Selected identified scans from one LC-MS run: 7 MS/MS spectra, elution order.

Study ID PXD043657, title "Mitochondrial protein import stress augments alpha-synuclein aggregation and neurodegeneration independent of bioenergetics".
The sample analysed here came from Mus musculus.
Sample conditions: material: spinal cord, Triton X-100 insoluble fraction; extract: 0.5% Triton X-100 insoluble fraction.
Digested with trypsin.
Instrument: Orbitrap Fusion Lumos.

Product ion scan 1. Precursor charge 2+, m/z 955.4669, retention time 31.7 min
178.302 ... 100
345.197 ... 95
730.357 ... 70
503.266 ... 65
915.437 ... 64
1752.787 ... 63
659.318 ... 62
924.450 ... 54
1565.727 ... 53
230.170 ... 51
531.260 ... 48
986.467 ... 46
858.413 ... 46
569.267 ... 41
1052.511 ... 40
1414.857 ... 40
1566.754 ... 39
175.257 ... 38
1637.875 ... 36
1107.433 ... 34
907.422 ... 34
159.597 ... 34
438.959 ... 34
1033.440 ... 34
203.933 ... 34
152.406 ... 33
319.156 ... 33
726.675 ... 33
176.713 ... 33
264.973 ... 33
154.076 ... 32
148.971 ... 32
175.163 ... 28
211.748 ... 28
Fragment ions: 924.450: y6 | 1052.511: y7 +Q | 1565.727: y12 | 345.197: b1 +[+229.1629]-D | 858.413: b6 | 986.467: b7 +Q | 907.422: y6-NH3 | 230.170: cleaved tag
First choice: [+229.1629]-DAPEDTQYFLYYR, 85%
Theoretical neutral mass: 1908.9097 Da | Error: +5.0 ppm | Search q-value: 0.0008 | From protein: Interleukin-5 receptor subunit alpha (Il5ra, P21183) | Protein positions: 159-171 | Neutral mass: 1908.919 Da

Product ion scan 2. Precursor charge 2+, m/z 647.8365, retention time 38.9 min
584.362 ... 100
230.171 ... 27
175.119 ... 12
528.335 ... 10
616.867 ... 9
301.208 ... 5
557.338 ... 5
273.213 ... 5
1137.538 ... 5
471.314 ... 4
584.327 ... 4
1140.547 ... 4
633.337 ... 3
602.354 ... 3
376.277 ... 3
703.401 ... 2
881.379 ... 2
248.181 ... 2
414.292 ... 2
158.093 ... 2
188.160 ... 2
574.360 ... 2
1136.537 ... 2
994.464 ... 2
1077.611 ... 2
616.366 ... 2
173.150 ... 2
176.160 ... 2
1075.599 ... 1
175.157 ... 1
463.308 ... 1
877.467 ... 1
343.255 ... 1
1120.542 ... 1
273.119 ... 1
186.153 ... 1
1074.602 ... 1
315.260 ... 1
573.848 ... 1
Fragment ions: 175.119: y1 +R | 881.379: y8 | 994.464: y9 +L | 301.208: b1 +[+229.1629]-A | 414.292: b2 +L | 471.314: b3 +G | 602.354: b4 +M | 703.401: b5 +T | 877.467: b7 +SS | 1120.542: b9 +QD | 158.093: y1-NH3 | 273.119: y2-NH3 | 273.213: a1 | 574.360: a4 | 230.171: cleaved tag
First choice: [+229.1629]-ALGMTSSQDR, 99%
Theoretical neutral mass: 1293.6550 Da | Error: +2.7 ppm | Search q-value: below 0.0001 | From protein: Neurabin-1 (Ppp1r9a, H3BJD6) | Protein positions: 1227-1236 | Neutral mass: 1293.658 Da

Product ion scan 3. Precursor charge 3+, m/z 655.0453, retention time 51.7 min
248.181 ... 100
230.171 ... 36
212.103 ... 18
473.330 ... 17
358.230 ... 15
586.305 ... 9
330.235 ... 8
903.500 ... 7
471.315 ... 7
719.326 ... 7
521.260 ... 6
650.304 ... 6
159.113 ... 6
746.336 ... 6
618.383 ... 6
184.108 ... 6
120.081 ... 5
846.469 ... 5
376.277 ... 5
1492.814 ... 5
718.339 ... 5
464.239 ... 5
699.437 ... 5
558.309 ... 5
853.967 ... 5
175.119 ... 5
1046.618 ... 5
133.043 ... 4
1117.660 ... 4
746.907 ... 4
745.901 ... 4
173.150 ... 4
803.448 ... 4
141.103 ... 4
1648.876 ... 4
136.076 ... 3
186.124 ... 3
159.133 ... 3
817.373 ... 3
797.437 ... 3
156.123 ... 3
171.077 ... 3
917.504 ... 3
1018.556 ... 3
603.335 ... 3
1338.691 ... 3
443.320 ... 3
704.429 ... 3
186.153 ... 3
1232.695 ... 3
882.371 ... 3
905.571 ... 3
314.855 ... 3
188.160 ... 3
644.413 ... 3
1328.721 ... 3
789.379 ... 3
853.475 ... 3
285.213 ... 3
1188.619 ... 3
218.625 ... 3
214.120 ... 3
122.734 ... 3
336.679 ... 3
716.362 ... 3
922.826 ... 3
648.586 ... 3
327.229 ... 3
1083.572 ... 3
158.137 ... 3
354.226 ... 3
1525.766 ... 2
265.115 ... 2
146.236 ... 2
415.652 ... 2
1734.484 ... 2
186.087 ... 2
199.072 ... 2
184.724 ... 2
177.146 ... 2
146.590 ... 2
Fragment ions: 376.277: y1 +K[+229.1629] | 473.330: y2 +P | 1046.618: y7 | 1117.660: y8 +A | 1492.814: y11 +FNN | 746.907: y11(2+) | 803.448: y12(2+) +I | 358.230: b1 +[+229.1629]-Q | 471.315: b2 +I | 618.383: b3 +F | 846.469: b5 +NN | 917.504: b6 +A | 1018.556: b7 +T | 745.901: b11(2+) | 699.437: y4-NH3 | 1328.721: y10-NH3 | 330.235: a1 | 443.320: a2 | 120.081: Imm-F | 230.171: cleaved tag
First choice: [+229.1629]-QIFNNATQTSRPK[+229.1629], 99%
Theoretical neutral mass: 1962.1053 Da | Error: +4.5 ppm | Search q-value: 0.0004 | From protein: NACHT and WD repeat domain-containing protein 2 (Nwd2, Q6P5U7) | Protein positions: 1664-1676 | Neutral mass: 1962.114 Da

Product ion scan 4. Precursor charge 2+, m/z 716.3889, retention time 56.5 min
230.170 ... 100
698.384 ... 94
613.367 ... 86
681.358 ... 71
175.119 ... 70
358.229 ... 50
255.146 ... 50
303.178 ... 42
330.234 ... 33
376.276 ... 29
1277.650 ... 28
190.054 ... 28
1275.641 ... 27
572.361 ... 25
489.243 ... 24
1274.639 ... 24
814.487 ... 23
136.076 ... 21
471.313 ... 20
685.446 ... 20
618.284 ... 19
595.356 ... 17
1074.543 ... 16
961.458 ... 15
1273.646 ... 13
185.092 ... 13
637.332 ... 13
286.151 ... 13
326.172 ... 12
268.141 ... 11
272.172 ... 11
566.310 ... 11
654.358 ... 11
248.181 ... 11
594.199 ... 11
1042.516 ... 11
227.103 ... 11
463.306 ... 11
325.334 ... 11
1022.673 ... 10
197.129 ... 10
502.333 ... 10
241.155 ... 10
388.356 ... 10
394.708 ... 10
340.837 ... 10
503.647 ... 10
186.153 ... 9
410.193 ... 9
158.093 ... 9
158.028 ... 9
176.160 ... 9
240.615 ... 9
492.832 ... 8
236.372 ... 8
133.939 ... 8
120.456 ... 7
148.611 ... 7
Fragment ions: 175.119: y1 +R | 303.178: y2 +Q | 489.243: y4 +GE | 618.284: y5 +E | 961.458: y8 +TIE | 1074.543: y9 +I | 358.229: b1 +[+229.1629]-Q | 471.313: b2 +I | 572.361: b3 +T | 685.446: b4 +I | 814.487: b5 +E | 158.093: y1-NH3 | 286.151: y2-NH3 | 330.234: a1 | 230.170: cleaved tag
First choice: [+229.1629]-QITIEEGEQR, 99%
Theoretical neutral mass: 1430.7568 Da | Error: +4.5 ppm | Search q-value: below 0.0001 | From protein: Ras-related protein Rab-6B (Rab6b, P61294) | Protein positions: 135-144 | Neutral mass: 1430.763 Da

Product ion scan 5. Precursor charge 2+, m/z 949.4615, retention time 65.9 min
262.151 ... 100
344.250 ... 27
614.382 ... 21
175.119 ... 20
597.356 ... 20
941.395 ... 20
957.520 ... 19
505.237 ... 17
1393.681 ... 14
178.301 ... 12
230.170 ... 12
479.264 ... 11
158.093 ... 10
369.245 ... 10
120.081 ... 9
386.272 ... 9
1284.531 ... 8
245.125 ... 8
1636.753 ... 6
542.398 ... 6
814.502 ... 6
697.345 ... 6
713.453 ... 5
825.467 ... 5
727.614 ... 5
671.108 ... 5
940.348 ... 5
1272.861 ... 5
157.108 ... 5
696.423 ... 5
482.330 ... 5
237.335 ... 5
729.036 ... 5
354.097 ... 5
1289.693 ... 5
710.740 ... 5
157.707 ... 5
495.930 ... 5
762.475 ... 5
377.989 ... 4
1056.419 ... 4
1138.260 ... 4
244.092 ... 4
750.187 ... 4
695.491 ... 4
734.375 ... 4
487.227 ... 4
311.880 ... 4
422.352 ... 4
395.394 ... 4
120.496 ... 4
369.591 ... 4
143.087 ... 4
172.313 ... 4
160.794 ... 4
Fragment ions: 175.119: y1 +R | 262.151: y2 +S | 505.237: y4 +QD | 941.395: y8 | 1056.419: y9 +D | 1284.531: y11 +VE | 386.272: b1 +[+229.1629]-R | 614.382: b3 +LD | 713.453: b4 +V | 957.520: b6 +ED | 1393.681: b10 | 697.345: b10(2+) | 1636.753: b12 +QD | 157.108: y1-H2O | 158.093: y1-NH3 | 245.125: y2-NH3 | 487.227: y4-H2O | 482.330: b2-NH3 | 597.356: b3-NH3 | 696.423: b4-NH3 | 825.467: b5-NH3 | 244.092: int. DQ | 120.081: Imm-F | 230.170: cleaved tag
First choice: [+229.1629]-RLDVEDSSFDQDSR, 99%
Theoretical neutral mass: 1896.9016 Da | Error: +3.6 ppm | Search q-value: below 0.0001 | From protein: Actin-binding LIM protein 2 (Ablim2, Q8BL65) | Protein positions: 446-459 | Neutral mass: 1896.908 Da

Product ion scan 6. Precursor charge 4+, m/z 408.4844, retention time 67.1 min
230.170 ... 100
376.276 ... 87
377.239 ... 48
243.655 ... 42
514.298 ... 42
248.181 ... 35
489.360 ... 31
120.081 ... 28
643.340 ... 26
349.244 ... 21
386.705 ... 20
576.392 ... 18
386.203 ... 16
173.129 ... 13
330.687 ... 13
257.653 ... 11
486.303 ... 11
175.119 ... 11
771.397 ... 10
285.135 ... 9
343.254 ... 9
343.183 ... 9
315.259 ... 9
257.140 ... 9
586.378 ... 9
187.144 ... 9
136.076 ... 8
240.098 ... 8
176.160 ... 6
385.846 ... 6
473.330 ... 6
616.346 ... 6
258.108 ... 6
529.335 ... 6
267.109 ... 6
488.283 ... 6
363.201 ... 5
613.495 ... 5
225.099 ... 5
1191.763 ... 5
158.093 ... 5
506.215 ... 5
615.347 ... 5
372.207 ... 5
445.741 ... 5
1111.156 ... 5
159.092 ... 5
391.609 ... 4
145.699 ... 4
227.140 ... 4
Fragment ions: 376.276: y1 +K[+229.1629] | 489.360: y2 +L | 576.392: y3 +S | 377.239: b1 +[+229.1629]-F | 514.298: b2 +H | 257.653: b2(2+) | 643.340: b3 +E | 771.397: b4 +Q | 386.203: b4(2+) | 349.244: a1 | 486.303: a2 | 615.347: a3 | 225.099: int. HS | 240.098: int. EQ-H2O | 257.140: int. FH-CO | 258.108: int. EQ | 267.109: int. HE | 285.135: int. FH | 120.081: Imm-F | 230.170: cleaved tag
First choice: [+229.1629]-FHEQFHSLK[+229.1629], 99%
Theoretical neutral mass: 1629.9033 Da | Error: +3.2 ppm | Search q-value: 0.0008 | From protein: Huntingtin-interacting protein 1-related protein (Hip1r, Q9JKY5) | Protein positions: 253-261 | Neutral mass: 1629.908 Da

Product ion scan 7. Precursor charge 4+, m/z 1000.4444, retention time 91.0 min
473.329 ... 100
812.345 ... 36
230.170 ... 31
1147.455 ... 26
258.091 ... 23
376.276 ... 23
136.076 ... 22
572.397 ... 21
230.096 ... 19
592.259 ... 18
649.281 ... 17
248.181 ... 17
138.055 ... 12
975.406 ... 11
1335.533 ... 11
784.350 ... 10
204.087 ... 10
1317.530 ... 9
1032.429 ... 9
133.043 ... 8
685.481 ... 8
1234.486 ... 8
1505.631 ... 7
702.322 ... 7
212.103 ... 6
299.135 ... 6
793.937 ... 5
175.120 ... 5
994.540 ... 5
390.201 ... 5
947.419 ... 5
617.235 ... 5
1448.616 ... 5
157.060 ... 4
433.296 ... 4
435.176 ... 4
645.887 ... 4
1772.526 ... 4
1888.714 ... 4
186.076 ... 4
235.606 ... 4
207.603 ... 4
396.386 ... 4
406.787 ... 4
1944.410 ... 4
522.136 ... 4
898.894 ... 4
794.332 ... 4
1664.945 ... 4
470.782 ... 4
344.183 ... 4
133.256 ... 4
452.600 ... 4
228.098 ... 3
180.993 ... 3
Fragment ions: 376.276: y1 +K[+229.1629] | 473.329: y2 +P | 572.397: y3 +V | 685.481: y4 +I | 390.201: b1 +[+229.1629]-C[+57.0215] | 592.259: b3 +SD | 649.281: b4 +G | 812.345: b5 +Y | 975.406: b6 +Y | 1032.429: b7 +G | 1147.455: b8 +D | 1234.486: b9 +S | 1335.533: b10 +T | 1448.616: b11 +L | 1505.631: b12 +G | 794.332: b5-H2O | 1317.530: b10-H2O | 784.350: a5 | 212.103: int. PGG | 230.096: int. PC[+57.0215]-CO | 258.091: int. PC[+57.0215] | 299.135: int. PGGS | 133.043: Imm-C(cam) | 136.076: Imm-Y | 230.170: cleaved tag
First choice: [+229.1629]-C[+57.0215]SDGYYGDSTLGTSSDC[+57.0215]QPC[+57.0215]PC[+57.0215]PGGSSC[+57.0215]AIVPK[+229.1629], 90%
Theoretical neutral mass: 3997.7303 Da | Error: +4.6 ppm | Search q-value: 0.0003 | From protein: Laminin subunit gamma-1 (Lamc1, P02468) | Protein positions: 752-784 | Neutral mass: 3997.748 Da